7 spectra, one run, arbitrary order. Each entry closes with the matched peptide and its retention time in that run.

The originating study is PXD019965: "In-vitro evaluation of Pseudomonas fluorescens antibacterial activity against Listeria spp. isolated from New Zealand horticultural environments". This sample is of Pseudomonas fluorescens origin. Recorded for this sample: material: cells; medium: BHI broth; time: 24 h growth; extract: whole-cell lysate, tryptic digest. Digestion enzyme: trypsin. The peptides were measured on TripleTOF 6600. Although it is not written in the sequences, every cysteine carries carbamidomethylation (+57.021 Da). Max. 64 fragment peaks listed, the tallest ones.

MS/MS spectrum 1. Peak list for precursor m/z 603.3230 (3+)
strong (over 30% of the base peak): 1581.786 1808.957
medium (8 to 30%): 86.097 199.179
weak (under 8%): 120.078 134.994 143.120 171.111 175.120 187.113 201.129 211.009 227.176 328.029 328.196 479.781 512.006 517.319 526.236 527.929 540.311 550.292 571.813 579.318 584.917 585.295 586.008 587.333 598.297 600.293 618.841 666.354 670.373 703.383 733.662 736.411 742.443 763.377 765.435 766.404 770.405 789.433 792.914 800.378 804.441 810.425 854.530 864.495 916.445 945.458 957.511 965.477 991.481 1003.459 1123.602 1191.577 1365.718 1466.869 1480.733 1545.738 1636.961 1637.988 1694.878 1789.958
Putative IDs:
1. LITDETDRVVSYQLR, 0.99
Labelled peaks:
86.10 immonium L/I
175.12 y1
199.18 a2
227.18 b2
571.81 b10++
579.32 y4
618.84 y10++
666.35 y5
765.44 y6
864.50 y7
1365.72 y11
1480.73 y12
1581.79 y13
1694.88 y14
RT: 66.6 min

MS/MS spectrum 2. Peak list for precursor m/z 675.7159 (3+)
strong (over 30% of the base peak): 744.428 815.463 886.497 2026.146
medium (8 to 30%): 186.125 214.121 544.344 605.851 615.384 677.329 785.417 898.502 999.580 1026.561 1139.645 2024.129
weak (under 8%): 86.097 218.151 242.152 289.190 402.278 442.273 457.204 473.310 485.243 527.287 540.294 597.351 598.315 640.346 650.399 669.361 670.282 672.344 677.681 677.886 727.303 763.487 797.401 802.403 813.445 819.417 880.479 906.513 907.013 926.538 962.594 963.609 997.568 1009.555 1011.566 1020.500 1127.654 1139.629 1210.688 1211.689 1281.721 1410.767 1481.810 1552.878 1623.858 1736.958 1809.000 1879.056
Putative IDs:
1. NVDQKSLLQLAAEAAALAAK, 0.99
Labelled peaks:
86.10 immonium L/I
186.13 a2
214.12 b2
218.15 y2
242.15 int(LQ)
289.19 y3
402.28 y4
457.20 b4
473.31 y5
544.34 y6
605.85 b11++
615.38 y7
672.34 b6
744.43 y8
785.42 b7
815.46 y9
880.48 b8-H2O
886.50 y10
898.50 b8
906.51 y18++
907.01 y18++ iso1
999.58 y11
1026.56 b9
1127.65 y12
1139.65 b10
1210.69 b11
1281.72 b12
1410.77 b13
1481.81 b14
1623.86 b16
1736.96 b17
1879.06 b19
RT: 110.5 min

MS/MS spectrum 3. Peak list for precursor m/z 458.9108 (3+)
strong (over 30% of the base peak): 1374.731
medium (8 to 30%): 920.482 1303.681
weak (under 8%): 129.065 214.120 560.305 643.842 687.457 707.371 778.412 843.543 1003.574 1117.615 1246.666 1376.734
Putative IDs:
1. AGENCGVLLRGTK, 0.99
Labelled peaks:
129.07 b2
687.46 y6
843.54 y8
1003.57 y9
1117.62 y10
1246.67 y11
1303.68 y12
RT: 41.3 min

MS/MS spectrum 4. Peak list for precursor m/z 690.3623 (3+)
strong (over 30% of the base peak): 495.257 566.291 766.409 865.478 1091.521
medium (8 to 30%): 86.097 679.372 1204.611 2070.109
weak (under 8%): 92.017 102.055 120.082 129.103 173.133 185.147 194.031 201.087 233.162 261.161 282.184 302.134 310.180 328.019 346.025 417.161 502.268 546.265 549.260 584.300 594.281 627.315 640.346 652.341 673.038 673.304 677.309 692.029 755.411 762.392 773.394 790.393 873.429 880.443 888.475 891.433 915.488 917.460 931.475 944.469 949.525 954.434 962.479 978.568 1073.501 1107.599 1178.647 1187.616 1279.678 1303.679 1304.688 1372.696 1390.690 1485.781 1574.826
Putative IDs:
1. IFCQQLTAELVSIAGQYK, 0.99
Labelled peaks:
86.10 immonium L/I
102.06 immonium E
120.08 immonium F
129.10 y1-H2O
201.09 int(AE)
233.16 a2
261.16 b2
302.13 int(TAE)
310.18 y2
495.26 y4
549.26 y5-NH3
566.29 y5
640.35 y12++
677.31 b5
679.37 y6
766.41 y7
790.39 b6
865.48 y8
873.43 b7-H2O
891.43 b7
944.47 b8-H2O
962.48 b8
978.57 y9
1073.50 b9-H2O
1091.52 b9
1107.60 y10
1178.65 y11
1204.61 b10
1279.68 y12
1303.68 b11
1372.70 b12-H2O
1390.69 b12
1485.78 b13-H2O
1574.83 b14
RT: 105.8 min

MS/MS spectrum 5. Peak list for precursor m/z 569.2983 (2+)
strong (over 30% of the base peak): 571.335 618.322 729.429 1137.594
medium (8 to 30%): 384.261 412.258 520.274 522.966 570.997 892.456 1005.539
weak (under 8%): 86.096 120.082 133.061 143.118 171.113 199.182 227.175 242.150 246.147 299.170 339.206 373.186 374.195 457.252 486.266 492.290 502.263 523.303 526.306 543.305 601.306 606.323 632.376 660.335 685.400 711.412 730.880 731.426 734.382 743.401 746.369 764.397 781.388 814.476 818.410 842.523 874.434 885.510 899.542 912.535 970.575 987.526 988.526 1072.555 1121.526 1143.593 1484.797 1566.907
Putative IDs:
1. LGSVYPFQIN, 0.99
Labelled peaks:
86.10 immonium L/I
120.08 immonium F
133.06 y1
143.12 a2
171.11 b2
246.15 y2
339.21 b4-H2O
373.19 int(PFQ)
502.26 b5-H2O
520.27 b5
601.31 y5-NH3
618.32 y5
764.40 b7
781.39 y6
874.43 b8-H2O
892.46 b8
987.53 b9-H2O
988.53 b9-NH3
1005.54 b9
1137.59 prec
RT: 83.6 min

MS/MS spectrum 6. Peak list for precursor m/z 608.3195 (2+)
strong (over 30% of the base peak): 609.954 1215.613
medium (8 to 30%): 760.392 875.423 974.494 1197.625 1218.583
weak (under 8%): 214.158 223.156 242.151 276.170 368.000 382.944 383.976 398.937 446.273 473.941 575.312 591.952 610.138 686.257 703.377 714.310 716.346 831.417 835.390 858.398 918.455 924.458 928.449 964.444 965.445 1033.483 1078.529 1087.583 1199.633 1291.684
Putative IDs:
1. QLVDGQEAVTR, 0.99
Labelled peaks:
214.16 a2
242.15 b2
276.17 y2
446.27 y4
575.31 y5
703.38 y6
760.39 y7
858.40 y8-NH3
875.42 y8
974.49 y9
1087.58 y10
RT: 40.9 min

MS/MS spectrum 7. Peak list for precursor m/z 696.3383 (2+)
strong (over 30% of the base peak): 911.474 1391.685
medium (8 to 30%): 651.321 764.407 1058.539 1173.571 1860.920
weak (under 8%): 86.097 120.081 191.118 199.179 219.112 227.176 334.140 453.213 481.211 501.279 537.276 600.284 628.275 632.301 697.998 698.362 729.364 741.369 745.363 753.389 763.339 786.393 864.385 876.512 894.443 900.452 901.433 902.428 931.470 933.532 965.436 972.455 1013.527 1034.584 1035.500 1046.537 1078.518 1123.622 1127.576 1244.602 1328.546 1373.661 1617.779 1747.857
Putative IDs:
1. FADFFINSGFAR, 0.99
Labelled peaks:
86.10 immonium L/I
120.08 immonium F
191.12 a2
219.11 b2
334.14 b3
453.21 a4
481.21 b4
537.28 y5
600.28 a5
628.28 b5
651.32 y6
741.37 b6
764.41 y7
894.44 y8-NH3
911.47 y8
1058.54 y9
1173.57 y10
1244.60 y11
RT: 89.4 min